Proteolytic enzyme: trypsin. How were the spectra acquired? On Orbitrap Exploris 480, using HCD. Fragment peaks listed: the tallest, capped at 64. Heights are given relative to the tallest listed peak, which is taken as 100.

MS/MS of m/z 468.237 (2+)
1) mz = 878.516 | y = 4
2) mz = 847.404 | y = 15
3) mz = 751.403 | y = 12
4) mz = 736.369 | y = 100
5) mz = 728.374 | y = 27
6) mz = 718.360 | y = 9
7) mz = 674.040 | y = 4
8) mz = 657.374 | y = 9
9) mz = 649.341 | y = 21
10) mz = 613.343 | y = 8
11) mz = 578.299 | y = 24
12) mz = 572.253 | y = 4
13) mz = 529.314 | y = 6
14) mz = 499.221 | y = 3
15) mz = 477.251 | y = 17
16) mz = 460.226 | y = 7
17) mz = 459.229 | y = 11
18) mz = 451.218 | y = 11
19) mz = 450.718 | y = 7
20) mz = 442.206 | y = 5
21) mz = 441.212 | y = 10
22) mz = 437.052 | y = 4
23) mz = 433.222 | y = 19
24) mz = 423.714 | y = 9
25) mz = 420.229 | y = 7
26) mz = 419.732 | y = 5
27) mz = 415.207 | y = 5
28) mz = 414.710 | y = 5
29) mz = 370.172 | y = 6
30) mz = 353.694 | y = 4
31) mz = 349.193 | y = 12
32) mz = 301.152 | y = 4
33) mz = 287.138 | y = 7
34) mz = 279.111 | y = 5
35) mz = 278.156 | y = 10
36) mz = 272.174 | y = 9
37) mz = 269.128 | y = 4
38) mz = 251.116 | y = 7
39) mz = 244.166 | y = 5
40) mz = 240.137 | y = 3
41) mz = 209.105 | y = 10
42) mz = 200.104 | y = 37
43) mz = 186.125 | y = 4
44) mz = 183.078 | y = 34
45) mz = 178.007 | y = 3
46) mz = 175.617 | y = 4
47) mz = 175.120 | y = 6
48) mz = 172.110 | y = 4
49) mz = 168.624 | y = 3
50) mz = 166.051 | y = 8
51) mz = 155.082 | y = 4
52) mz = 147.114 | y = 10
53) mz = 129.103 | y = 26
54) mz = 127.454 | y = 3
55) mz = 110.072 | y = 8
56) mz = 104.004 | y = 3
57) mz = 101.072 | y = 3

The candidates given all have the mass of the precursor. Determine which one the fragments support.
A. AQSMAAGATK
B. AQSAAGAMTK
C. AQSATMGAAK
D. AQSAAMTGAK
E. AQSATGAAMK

Answer: E
The matched b and y ions number 5 for A, 6 for B, 8 for C, 6 for D and 11 for E.

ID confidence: 0.99
Fragment ions: immonium Q 101.072; y1-H2O+ 129.103; y1+ 147.114; a2+ 172.110; b2-NH3+ 183.078; b2+ 200.104; b3-H2O+ 269.128; y2+ 278.156; b3+ 287.138; ATGA internal 301.152; y3+ 349.193; y4+ 420.229; y9-H2O++ 423.714; b5-H2O+ 441.212; b5+ 459.229; y5-NH3+ 460.226; y5+ 477.251; b6-NH3+ 499.221; y6+ 578.299; y7+ 649.341; y8-H2O+ 718.360; y8+ 736.369; y9-NH3+ 847.404